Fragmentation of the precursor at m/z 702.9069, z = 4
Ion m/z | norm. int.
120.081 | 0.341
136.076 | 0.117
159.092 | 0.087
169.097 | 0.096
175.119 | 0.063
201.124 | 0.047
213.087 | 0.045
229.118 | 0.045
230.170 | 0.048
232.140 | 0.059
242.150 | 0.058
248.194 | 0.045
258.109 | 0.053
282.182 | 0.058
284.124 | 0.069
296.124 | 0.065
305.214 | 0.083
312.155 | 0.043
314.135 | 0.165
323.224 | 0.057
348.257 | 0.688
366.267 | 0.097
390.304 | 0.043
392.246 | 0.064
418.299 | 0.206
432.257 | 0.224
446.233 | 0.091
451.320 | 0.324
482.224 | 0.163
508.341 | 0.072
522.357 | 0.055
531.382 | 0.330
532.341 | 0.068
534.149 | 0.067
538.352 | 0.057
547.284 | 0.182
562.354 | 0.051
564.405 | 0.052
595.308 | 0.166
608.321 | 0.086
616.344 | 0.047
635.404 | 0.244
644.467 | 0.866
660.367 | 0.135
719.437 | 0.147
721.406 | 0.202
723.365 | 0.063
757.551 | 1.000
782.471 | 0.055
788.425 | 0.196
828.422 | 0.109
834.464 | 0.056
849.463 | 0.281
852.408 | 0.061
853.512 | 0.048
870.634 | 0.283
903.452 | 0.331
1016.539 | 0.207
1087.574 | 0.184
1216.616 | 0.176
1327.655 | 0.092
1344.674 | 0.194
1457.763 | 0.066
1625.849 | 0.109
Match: [+304.2071]-LLLLIPTDPAIQEALDQLDSLGR
Posterior probability: 0.99
Molecular formula: C120[13C]7H215N29[15N]2O39 | Mass error: +0.6 ppm | Explained intensity: 61% | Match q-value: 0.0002 | Observed mass: 2807.598 Da
Peak assignments:
int. PA: 169.097
y1: 175.119
int. SL: 201.124
int. DP: 213.087
int. LD: 229.118
y2: 232.140
int. IQ: 242.150
int. QE: 258.109
int. PAI: 282.182
int. DPA: 284.124
int. PTD-18: 296.124
whole tag: 305.214
int. PTD: 314.135
a1: 390.304
b1: 418.299
y4: 432.257
int. PTDPA: 482.224
b2: 531.382
y5: 547.284
int. PTDPAI: 595.308
b3: 644.467
y6: 660.367
b4: 757.551
y7: 788.425
b5: 870.634
y8: 903.452
y9: 1016.539
y10: 1087.574
y11: 1216.616
y12-17: 1327.655
y12: 1344.674
y13: 1457.763
y15: 1625.849

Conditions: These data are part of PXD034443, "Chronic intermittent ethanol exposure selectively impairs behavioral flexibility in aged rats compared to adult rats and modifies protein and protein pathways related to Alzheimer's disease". The sample analysed here came from Rattus norvegicus. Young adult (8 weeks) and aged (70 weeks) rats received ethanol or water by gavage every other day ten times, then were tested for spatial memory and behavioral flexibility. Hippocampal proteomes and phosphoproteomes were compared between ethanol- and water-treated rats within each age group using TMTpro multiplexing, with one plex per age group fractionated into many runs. Experimental condition: material: hippocampus; time: young adult (8 weeks old at start); tmt mix: ethanol gavage and water gavage rats; fraction: 16. Cleaved with trypsin. Mass spectrometer used: Q Exactive HF.